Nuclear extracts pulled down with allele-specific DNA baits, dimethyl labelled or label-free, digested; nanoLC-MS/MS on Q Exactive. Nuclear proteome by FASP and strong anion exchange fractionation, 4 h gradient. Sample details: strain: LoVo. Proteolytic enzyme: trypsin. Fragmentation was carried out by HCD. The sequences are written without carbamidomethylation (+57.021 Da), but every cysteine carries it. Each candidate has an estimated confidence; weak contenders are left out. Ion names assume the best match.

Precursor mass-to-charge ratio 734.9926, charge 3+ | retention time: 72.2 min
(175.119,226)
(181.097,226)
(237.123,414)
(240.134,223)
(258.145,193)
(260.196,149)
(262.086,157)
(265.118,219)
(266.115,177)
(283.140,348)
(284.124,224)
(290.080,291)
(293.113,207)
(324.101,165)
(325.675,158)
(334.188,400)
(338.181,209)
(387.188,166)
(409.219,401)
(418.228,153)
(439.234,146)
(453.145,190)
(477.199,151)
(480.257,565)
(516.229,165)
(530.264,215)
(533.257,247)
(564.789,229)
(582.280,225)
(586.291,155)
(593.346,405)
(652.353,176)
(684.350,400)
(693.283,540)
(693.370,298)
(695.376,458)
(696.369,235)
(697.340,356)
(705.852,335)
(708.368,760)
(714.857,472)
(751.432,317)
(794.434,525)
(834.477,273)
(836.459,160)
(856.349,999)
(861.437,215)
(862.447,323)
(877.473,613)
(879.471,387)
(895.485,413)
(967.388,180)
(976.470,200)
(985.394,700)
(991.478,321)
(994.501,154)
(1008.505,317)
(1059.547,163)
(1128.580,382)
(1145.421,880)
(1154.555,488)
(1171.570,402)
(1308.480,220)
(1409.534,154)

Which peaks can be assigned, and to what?
m/z 533.257: y4
m/z 693.283: y5
m/z 856.349: y6
m/z 985.394: y7
m/z 1145.421: y8
m/z 1308.480: y9
m/z 1409.534: y10
m/z 582.280: b4
m/z 794.434: b6
m/z 895.485: b7
m/z 258.145: y2-H2O
m/z 387.188: y3-H2O
m/z 516.229: y4-NH3
m/z 967.388: y7-H2O
m/z 877.473: b7-H2O
m/z 439.234: b7-H2O++
m/z 453.145: int(YCE)

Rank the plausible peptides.
1) [Carbamyl]-KLHCIVTYCEYCQEEK | 99%

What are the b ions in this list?
b4, b6 and b7.

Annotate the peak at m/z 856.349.
m/z 856.349 is y6: the last 6 residues (YCQEEK), charge 1+.

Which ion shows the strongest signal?
mz=856.349; ion=y6; description=the last 6 residues (YCQEEK), charge 1+

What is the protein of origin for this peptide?
Zinc finger MYM-type protein 2 (ZMYM2, Q9UBW7), residues 673 to 688.